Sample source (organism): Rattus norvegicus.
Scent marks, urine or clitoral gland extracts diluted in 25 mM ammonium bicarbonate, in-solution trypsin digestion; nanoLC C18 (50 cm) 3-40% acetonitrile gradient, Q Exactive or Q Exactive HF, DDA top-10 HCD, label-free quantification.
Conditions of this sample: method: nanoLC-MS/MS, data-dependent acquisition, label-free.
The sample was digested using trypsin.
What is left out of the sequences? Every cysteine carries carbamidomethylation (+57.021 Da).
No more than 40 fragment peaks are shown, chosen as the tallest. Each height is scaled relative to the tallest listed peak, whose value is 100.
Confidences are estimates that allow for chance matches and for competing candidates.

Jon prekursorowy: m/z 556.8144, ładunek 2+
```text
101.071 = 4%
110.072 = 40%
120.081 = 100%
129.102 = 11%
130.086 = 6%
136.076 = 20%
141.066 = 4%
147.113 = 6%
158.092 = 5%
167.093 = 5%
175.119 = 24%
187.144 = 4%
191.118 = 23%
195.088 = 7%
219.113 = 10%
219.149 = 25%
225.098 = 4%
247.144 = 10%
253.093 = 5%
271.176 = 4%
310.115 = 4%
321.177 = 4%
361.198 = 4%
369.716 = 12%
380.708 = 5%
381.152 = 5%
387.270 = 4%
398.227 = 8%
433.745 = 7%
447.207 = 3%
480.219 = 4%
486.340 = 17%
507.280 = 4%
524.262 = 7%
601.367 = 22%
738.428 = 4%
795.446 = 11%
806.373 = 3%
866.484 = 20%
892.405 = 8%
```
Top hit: VFAGHDVVLR, probability 99%
PTMs: none; Monoisotopic mass: 1111.6138 Da; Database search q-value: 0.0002; Source protein: Alpha-1-B glycoprotein like 1 (A1bgl1, F1LYQ4); Location: 388-397; Protein's organism: Rattus norvegicus; Measured neutral mass: 1111.614 Da; Stretches of unproven order: V8-L9
Fragment assignments: 120.08 immonium F, 110.07 immonium H, 219.15 a2, 175.12 y1, 191.12 FA-CO internal, 601.37 y5, 866.48 y8, 486.34 y4, 369.72 y6++, 795.45 y7, 219.11 FA internal, 247.14 b2, 398.23 y7++, 195.09 GH internal, 433.75 y8++, 167.09 GH-CO internal, 158.09 y1-NH3, 381.15 AGHD internal, 253.09 HD internal, 387.27 y3, 310.12 GHD internal, 225.10 HD-CO internal, 738.43 y6, 507.28 y9++, 271.18 y2-NH3